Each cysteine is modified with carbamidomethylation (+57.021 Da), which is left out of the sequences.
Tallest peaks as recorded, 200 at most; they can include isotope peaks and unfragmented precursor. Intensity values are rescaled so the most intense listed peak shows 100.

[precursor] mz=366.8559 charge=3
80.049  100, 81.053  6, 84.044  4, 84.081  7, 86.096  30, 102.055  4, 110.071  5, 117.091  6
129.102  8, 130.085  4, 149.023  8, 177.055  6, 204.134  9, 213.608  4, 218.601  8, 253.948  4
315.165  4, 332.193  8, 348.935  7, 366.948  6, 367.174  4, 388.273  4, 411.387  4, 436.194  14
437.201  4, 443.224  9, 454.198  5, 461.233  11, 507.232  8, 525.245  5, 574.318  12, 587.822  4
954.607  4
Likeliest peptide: HTQSAIEQGK (very strong, 99%)
PTMs: none; Formula: C45H75N15O17; Theoretical neutral mass: 1097.5465 Da; Intensity explained: 49%; Bonds covered: 5 of 9; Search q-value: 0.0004
Fragment matches:
- 84.044: Imm-E-H2O
- 84.081: Imm-K-NH3
- 86.096: Imm-L/I
- 102.055: Imm-E
- 110.071: Imm-H
- 129.102: y1-H2O
- 130.085: y1-NH3
- 204.134: y2
- 218.601: b4-H2O++
- 315.165: y3-NH3
- 332.193: y3
- 436.194: b4-H2O
- 437.201: b4-H2O isotope
- 443.224: y4-H2O
- 454.198: b4
- 461.233: y4
- 507.232: b5-H2O
- 525.245: b5
- 574.318: y5

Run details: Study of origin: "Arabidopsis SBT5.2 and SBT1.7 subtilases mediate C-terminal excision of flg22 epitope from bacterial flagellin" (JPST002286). The study sought Arabidopsis apoplastic proteases that cleave bacterial flagellin at the C-terminus of the flg22 epitope. Proteins secreted into submerged culture medium were separated by native two-dimensional electrophoresis, active gel pieces were found with a fluorescence-quenching substrate and identified by in-gel digestion proteomics. Flagellin digests made with medium from wild-type and subtilase mutant plants were compared, and the leaf apoplast proteome was compared with the submerged culture medium proteome. Experimental condition: organism: Arabidopsis thaliana; strain: Columbia; material: native 2D gel piece of submerged culture medium; genotype: wild type; medium: B5 liquid medium with 1% sucrose; extract: in-gel Lys-C/trypsin digest. The protease used was trypsin. Measured on Q Exactive (HCD).